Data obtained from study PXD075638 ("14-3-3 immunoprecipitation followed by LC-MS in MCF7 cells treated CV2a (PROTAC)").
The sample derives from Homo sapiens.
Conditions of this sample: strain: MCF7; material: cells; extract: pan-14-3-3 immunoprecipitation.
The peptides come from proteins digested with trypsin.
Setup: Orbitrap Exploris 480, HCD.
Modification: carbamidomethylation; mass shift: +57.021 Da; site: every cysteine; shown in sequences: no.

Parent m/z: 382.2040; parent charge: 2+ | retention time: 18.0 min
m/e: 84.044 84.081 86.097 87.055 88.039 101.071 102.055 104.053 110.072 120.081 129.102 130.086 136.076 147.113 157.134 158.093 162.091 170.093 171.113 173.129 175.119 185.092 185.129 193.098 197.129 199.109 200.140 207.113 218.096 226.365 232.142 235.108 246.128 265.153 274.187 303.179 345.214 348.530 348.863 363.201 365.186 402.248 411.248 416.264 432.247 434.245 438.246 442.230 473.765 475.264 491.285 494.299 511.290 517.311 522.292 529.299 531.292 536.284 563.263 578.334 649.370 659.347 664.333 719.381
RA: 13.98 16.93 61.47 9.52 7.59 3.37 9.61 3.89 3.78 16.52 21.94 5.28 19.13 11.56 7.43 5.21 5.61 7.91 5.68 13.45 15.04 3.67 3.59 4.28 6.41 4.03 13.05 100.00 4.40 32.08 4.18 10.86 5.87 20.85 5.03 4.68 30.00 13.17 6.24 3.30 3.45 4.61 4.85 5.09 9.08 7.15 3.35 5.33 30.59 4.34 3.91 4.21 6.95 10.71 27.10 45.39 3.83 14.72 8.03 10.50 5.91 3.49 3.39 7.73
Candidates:
#1 SFPSPTK [0.95]
Modified residues: none | Matched intensity: 39% | Bonds covered: 4 of 6 | From protein: Serine/threonine-protein kinase MRCK gamma (CDC42BPG, Q6DT37) | Taxon: Homo sapiens | Measured neutral mass: 762.393 Da | Order not fixed by the main ion series: S1-F2, P5-T6
Marked peaks:
- 207.113: a2
- 529.299: y5
- 345.214: y3
- 129.102: y1-H2O
- 265.153: y5²⁺
- 84.081: imm(K-NH3)
- 120.081: imm(F)
- 147.113: y1
- 235.108: b2
- 432.247: y4
- 511.290: y5-H2O
- 130.086: y1-NH3
- 659.347: y6-NH3